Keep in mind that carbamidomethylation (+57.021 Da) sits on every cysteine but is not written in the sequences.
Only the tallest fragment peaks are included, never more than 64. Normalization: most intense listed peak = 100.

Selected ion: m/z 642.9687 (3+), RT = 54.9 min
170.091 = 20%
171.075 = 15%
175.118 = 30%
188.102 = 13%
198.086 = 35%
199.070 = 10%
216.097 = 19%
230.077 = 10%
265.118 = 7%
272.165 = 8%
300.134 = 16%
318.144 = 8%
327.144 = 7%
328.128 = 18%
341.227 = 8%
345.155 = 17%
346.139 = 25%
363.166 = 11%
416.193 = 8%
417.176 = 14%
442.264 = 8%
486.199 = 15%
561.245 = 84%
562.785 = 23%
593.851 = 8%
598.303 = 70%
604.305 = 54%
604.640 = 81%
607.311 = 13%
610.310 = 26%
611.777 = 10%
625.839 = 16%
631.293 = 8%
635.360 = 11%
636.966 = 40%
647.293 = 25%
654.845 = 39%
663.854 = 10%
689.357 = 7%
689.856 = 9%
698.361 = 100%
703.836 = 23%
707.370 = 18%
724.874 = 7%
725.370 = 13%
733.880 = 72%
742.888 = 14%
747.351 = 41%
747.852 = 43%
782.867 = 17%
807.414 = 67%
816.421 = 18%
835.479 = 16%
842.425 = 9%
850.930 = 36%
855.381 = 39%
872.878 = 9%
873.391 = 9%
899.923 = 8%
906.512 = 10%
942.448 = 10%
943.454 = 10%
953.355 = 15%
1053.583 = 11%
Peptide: QSFASLALRPQS[Phospho]PCER
Reliability: 0.99
Could also be: none found
Modified residues: phosphorylation on S12 | Mass error: +1.2 ppm | Intensity explained: 66% | Backbone bonds with an ion: 10 of 15
Peak annotations:
175.118,y1
188.102,a2
198.086,b2-H2O
199.070,b2-NH3
216.097,b2
341.227,int. ALR
345.155,b3-H2O
346.139,b3-NH3
363.166,b3
416.193,b4-H2O
417.176,b4-NH3
561.245,y4
562.785,y9-H3PO4(2+)
598.303,y10-H3PO4(2+)
610.310,p-H3PO4(3+)
611.777,y9(2+)
636.966,p-H2O(3+)
647.293,y10(2+)
654.845,y11-H3PO4(2+)
698.361,y12-H3PO4(2+)
703.836,y11(2+)
733.880,y13-H3PO4(2+)
747.351,y12(2+)
747.852,y12(2+)+i
782.867,y13(2+)
807.414,y14-H3PO4(2+)
850.930,y15-H3PO4(2+)
855.381,y7-H3PO4
899.923,y15(2+)
953.355,y7
1053.583,b10-H2O

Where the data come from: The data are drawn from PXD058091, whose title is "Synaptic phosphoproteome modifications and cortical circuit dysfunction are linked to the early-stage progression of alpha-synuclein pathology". This one is from Mus musculus. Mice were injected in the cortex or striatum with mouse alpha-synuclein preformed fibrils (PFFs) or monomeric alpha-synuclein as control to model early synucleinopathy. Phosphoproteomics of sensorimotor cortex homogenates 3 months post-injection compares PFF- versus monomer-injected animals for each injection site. Experimental condition: strain: C57; material: sensorimotor cortex homogenate; treatment: alpha-synuclein preformed fibrils; time: 3 months post-injection; extract: phosphopeptide enrichment (PolyMAC). Cleaved with trypsin. Fragment spectra were generated by HCD and measured on Orbitrap Fusion Lumos.